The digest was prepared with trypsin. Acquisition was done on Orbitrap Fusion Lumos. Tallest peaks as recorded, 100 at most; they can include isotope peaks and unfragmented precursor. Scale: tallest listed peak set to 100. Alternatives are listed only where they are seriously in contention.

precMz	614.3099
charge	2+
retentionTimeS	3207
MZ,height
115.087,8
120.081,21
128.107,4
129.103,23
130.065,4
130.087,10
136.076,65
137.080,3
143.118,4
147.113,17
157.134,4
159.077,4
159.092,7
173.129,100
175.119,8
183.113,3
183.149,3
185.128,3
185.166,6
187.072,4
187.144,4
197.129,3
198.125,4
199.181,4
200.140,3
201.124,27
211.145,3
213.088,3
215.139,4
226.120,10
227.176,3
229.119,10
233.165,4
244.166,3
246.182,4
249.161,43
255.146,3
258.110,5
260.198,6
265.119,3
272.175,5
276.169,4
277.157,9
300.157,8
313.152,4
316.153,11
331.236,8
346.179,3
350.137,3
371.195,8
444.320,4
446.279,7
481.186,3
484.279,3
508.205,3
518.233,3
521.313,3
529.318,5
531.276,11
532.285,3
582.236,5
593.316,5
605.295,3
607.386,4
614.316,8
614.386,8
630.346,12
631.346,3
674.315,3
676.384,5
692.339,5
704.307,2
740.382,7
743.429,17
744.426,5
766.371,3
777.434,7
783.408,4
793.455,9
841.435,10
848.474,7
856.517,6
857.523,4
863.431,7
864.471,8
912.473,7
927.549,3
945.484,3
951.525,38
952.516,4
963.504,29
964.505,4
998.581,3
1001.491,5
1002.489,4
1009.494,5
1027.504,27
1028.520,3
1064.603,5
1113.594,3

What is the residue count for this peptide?
Its length is 10 residues.

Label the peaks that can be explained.
147.113 = y1 +K, 260.198 = y2 +L, 446.279 = y3 +W, 593.316 = y4 +M[Oxidation], 740.382 = y5 +F, 841.435 = y6 +T, 912.473 = y7 +A, 1027.504 = y8 +D, 201.124 = b2 +SI, 316.153 = b3 +D, 129.103 = y1-H2O, 130.087 = y1-NH3, 529.318 = y4-CH4SO, 676.384 = y5-CH4SO, 777.434 = y6-CH4SO, 848.474 = y7-CH4SO, 963.504 = y8-CH4SO, 1009.494 = y8-H2O, 183.113 = b2-H2O, 173.129 = a2, 614.316 = precursor^2, 300.157 = int(IDA), 120.081 = imm(F), 159.092 = imm(W), 964.505 = y8-CH4SO M+1

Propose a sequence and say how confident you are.
SIDATFM[Oxidation]WLK
How sure: high, 99%
Other contenders: nothing close

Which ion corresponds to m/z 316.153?
The ion observed at m/z 316.153 is b3. It represents the first 3 residues (SID), charge 1+.

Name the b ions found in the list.
b2 and b3.